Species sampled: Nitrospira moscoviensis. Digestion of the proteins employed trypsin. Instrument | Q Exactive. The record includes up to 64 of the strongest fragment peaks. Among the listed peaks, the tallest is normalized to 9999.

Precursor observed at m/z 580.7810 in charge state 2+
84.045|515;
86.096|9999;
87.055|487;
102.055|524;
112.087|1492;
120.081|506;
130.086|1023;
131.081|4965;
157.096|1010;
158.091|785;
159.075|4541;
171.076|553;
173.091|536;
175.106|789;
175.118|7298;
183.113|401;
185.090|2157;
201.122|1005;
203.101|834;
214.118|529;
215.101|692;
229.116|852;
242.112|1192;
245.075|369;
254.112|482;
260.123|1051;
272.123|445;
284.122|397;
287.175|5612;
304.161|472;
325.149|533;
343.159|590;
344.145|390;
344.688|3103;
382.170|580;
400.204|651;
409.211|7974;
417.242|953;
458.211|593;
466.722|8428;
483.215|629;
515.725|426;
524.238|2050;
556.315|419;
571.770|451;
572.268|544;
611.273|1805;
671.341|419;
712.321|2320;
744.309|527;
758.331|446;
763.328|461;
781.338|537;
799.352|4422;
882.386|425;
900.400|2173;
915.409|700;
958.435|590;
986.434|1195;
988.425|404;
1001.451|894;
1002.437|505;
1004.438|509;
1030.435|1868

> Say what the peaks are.
175.118 -> y1 +R, 304.161 -> y2 +E, 417.242 -> y3 +I, 287.175 -> y4++ +R, 344.688 -> y5++ +D, 409.211 -> y6++ +E, 466.722 -> y7++ +D, 524.238 -> y8++ +D, 229.116 -> b2 +ID, 344.145 -> b3 +D, 744.309 -> b6 +EDR, 986.434 -> b8 +IE, 158.091 -> y1-NH3, 556.315 -> y4-NH3, 671.341 -> y5-NH3, 400.204 -> y6-H2O++, 915.409 -> y7-NH3, 458.211 -> y7-NH3++, 1030.435 -> y8-NH3, 515.725 -> y8-NH3++, 201.122 -> a2, 958.435 -> a8, 571.770 -> prec-H2O++, 572.268 -> prec-NH3++, 245.075 -> int. DE, 84.045 -> immonium E-H2O, 86.096 -> immonium L/I, 102.055 -> immonium E, 112.087 -> immonium R-NH3

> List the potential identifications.
IDDEDRIER (highly likely)
Likely interfering peptide: SATTSTSDFSR/2 at m/z 580.26, with 159.075 -> b2, 260.123 -> b3, 611.273 -> y5, 712.321 -> y6, 799.352 -> y7, 900.400 -> y8, 1001.451 -> y9